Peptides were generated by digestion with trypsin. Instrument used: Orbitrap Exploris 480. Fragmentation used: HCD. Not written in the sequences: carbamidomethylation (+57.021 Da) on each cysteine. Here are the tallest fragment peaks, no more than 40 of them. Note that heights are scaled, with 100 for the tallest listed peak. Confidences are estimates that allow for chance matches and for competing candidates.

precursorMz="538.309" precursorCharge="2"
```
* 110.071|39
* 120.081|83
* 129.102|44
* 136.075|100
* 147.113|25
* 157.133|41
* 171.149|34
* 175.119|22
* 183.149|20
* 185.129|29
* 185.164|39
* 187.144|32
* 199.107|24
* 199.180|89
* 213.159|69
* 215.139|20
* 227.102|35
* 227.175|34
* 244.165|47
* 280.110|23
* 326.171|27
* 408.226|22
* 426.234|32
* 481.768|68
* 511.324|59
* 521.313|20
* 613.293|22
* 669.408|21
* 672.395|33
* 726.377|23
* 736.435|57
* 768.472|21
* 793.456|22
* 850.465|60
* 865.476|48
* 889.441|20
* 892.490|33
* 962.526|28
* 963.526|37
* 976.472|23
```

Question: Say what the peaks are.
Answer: y(1) +R = 175.119, y(6) = 736.435, y(7) +E = 865.476, y(8) +P = 962.526, y(8)++ = 481.768, a(2) = 183.149, Imm-F = 120.081

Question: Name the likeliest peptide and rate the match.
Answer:
#1 IPESIITFR, 99%

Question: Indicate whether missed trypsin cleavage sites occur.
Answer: None.

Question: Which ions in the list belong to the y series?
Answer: y1, y6, y7 and y8.